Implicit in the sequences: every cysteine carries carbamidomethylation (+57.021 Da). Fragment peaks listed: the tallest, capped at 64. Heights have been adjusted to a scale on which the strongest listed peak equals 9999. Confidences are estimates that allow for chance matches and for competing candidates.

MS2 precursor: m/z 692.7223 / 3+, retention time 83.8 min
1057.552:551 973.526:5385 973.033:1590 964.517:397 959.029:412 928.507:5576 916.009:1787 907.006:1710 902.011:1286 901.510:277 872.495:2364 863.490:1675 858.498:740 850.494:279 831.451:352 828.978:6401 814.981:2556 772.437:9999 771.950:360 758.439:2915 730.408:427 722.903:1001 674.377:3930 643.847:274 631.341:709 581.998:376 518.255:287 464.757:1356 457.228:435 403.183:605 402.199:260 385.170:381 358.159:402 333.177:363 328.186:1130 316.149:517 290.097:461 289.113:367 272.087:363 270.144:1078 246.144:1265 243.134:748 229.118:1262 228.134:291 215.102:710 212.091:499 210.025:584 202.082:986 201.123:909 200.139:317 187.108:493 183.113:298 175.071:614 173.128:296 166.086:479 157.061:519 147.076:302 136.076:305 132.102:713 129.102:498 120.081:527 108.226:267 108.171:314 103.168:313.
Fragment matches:
- 132.102: y1 +L
- 246.144: y2 +N
- 333.177: y3 +S
- 674.377: b12^2
- 722.903: b13^2 +P
- 772.437: b14^2 +V
- 828.978: b15^2 +L
- 872.495: b16^2 +S
- 916.009: b17^2 +S
- 973.033: b18^2 +N
- 228.134: y2-H2O
- 229.118: y2-NH3
- 316.149: y3-NH3
- 402.199: y4-H2O
- 403.183: y4-NH3
- 863.490: b16-H2O^2
- 907.006: b17-H2O^2
- 964.517: b18-NH3^2
- 147.076: internal SS-CO
- 157.061: internal SS-H2O
- 173.128: internal LS-CO
- 175.071: internal SS
- 183.113: internal LS-H2O
- 201.123: internal LS
- 202.082: internal SN
- 243.134: internal LE
- 289.113: internal SSN
Suggested sequence: ALNRTPQAPRLEPVLSSNL
Estimated probability: 0.90
Other candidates: none
Modified residues: none
Molecular formula: C90H154N28O28
Theoretical neutral mass: 2075.1487 Da
Bond coverage: 7 of 18
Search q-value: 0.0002
Protein: Ribosomal protein S6 kinase alpha-2 (RPS6KA2, Q15349)
Position in protein: 701-719
Precursor neutral mass: 2075.145 Da

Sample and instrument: Organism: Homo sapiens. Sample conditions: material: prefrontal cortex, sarkosyl-insoluble filament extract; clinical group: FTLD-TDP type C; extract: sarkosyl-insoluble, chymotrypsin digest; fraction: 1. Digest: chymotrypsin. MS2 spectra: HCD, acquired on Q Exactive Plus.